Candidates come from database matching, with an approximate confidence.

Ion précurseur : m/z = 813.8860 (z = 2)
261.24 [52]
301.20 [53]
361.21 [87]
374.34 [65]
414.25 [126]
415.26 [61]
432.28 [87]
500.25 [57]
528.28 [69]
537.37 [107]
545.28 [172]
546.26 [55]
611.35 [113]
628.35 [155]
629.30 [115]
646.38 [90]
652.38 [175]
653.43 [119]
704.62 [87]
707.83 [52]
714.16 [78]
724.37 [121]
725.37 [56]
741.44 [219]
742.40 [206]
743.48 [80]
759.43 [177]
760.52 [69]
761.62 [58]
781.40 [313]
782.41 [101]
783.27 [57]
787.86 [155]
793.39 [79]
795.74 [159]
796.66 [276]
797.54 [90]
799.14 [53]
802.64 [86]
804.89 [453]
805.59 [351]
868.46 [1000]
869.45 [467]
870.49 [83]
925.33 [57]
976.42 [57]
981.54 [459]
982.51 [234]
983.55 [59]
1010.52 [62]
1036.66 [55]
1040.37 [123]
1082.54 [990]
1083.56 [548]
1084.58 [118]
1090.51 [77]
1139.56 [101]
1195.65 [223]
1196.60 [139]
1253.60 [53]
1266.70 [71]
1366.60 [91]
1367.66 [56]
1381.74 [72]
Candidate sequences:
#1 MNDALTLSEDYINK | 0.99
Mods: none; Formula: C69H111N17O26S; Mass error: -2.0 ppm; Explained intensity: 68%; Bonds covered: 11 of 13; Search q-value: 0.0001; Residues the ladder does not order: M1-N2, N13-K14
Peak identities: 868.46: y7; 1082.54: y9; 1083.56: y9+i; 869.45: y7+i; 981.54: y8; 804.89: p-H2O²⁺; 781.40: y6; 982.51: y8+i; 1195.65: y10; 741.44: b7-H2O; 759.43: b7; 652.38: y5; 545.28: b5; 628.35: b6-H2O; 1196.60: y10+i; 414.25: b4-H2O; 537.37: y4; 782.41: y6+i; 1366.60: b12; 646.38: b6; 432.28: b4; 361.21: b3; 1090.51: b10; 1381.74: y12; 1266.70: y11; 760.52: b7+i; 528.28: b5-NH3; 374.34: y3; 1367.66: b12+i; 546.26: b5+i; 1253.60: b11; 261.24: y2

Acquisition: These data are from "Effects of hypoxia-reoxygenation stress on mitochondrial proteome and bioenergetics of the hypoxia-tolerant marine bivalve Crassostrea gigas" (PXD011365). Organism of origin: Magallana gigas. Conditions of this sample: material: gill mitochondria; extract: phosphoprotein-enriched mitochondrial proteins. Digestion enzyme: trypsin. MS2 fragmentation method: CID. Fragments were measured at unit resolution, so match them within 0.5 m/z.